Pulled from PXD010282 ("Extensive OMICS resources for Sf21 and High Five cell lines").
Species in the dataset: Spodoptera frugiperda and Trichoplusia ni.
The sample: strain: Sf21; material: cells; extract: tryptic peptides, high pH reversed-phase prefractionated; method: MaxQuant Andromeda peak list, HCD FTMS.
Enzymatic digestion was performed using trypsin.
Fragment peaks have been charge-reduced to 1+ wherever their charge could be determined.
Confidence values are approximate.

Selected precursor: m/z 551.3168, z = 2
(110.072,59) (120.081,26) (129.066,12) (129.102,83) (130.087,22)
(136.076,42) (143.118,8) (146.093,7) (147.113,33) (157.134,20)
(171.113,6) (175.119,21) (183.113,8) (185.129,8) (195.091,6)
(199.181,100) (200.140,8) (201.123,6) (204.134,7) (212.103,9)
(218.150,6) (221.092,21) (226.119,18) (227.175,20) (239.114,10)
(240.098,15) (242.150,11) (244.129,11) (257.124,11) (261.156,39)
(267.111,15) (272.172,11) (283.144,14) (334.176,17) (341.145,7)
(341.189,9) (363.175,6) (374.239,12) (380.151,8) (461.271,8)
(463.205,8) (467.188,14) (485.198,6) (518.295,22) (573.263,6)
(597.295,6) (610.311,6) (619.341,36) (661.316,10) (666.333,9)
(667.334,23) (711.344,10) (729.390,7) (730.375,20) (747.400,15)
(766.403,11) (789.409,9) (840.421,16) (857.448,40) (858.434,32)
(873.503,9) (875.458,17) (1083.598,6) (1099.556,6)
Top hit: IIQQTGSINK
Estimated confidence: high, 99%
PTMs: none
Precursor mass error: +0.1 ppm
Intensity explained: 47%
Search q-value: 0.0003
Precursor neutral mass: 1100.619 Da
Order not shown by the fragments: none
Marked peaks: y1-H2O = 129.102 | y1-NH3 = 130.087 | y1 = 147.113 | a2 = 199.181 | b2 = 227.175 | y2-NH3 = 244.129 | y2 = 261.156 | y3 = 374.239 | y4 = 461.271 | y5 = 518.295 | y6 = 619.341 | y7-H2O = 729.390 | y7-NH3 = 730.375 | y7 = 747.400 | y8-H2O = 857.448 | y8-NH3 = 858.434 | y8 = 875.458